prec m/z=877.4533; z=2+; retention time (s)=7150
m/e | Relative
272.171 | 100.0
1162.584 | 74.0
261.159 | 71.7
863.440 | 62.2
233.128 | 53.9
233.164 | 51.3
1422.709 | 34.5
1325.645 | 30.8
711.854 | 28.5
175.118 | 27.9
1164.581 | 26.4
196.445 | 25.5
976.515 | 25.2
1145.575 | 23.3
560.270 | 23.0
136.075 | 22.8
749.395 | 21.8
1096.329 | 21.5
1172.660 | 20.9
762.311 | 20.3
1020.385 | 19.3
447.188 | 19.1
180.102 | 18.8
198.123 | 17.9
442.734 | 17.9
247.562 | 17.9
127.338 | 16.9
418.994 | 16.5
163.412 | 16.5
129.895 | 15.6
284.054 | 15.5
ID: LFAPYGEINTC(cam)SLLR, high
Modifications: carbamidomethylation on C11; Mass error: +2.9 ppm; Share of listed intensity explained: 51%; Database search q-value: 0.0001; Protein: RNA-binding protein 14 (LOC115594122, A0A671VI61); Residues: 25-39; Species: Sparus aurata; Order not fixed by the main ion series: L1-F2, G6-E7, T10-L14
Annotated peaks:
ion	m/z
y1	175.12
y6	749.40
y7	863.44
y8	976.52
y10	1162.58
y11	1325.65
y12	1422.71
y12^2+	711.85
b2	261.16
a2	233.16
PYGE internal	447.19
PYGEI internal	560.27
imm Y	136.08

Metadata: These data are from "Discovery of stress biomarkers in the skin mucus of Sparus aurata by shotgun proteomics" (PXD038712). The sample material stems from Sparus aurata. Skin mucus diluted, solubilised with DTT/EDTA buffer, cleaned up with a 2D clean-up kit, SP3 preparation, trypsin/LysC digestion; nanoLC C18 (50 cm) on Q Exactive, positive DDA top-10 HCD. Recorded for this sample: material: skin mucus; treatment: hypoxia. The digest was prepared with trypsin. The peptides were measured on Q Exactive.